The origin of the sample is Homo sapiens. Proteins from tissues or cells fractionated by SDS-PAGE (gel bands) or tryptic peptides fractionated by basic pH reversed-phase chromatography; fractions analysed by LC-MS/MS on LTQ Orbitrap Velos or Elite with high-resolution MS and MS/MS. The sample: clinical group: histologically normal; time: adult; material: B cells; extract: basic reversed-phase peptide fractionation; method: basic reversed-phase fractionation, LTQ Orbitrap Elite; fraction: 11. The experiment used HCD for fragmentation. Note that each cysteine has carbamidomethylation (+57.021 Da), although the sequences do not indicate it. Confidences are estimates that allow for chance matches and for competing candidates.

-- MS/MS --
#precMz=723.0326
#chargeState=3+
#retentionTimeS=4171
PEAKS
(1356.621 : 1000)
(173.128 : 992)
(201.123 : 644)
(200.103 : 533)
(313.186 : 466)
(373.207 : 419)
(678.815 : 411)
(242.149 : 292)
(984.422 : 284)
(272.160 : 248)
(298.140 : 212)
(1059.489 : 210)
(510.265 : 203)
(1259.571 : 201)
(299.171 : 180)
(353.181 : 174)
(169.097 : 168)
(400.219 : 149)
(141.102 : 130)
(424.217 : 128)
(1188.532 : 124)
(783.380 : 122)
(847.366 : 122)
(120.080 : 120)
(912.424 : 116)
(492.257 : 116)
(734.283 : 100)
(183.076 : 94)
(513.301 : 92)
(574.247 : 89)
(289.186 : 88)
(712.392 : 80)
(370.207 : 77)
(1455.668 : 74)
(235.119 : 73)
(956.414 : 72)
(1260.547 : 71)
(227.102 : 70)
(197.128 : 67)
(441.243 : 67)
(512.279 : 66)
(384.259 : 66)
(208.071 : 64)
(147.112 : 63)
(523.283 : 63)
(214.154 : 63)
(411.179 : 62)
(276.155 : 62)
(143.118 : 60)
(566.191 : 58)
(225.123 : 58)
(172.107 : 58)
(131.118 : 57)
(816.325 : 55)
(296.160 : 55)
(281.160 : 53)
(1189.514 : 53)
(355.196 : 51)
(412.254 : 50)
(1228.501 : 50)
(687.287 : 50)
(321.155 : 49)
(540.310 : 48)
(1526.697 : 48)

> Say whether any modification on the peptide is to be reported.
No, nothing to report.

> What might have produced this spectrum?
1. SLAQLQAVPAEFECIHPEK (confidence 0.99)

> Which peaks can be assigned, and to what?
  1356.621 y11
  173.128 a2
  201.123 b2
  200.103 int(AQ)
  313.186 int(LAQ)
  373.207 y3
  678.815 y11++
  242.149 int(QL)
  272.160 b3
  298.140 int(PAE)
  1059.489 y8
  510.265 y4
  1259.571 y10
  299.171 int(QAV)
  169.097 int(PA)
  400.219 b4
  141.102 int(PA-CO)
  1188.532 y9
  783.380 y6
  120.080 imm F
  912.424 y7
  492.257 y4-H2O
  734.283 int(PAEFEC)
  513.301 b5
  574.247 int(PAEFE)
  712.392 b7
  370.207 int(QLQ)
  235.119 int(HP)
  227.102 int(PE)
  197.128 int(VP)
  441.243 int(AQLQ)
  147.112 y1
  214.154 int(QL-CO)
  411.179 int(CIH)
  276.155 y2
  566.191 int(EFEC)
  172.107 int(AQ-CO)
  355.196 y3-H2O
  412.254 int(LQAV)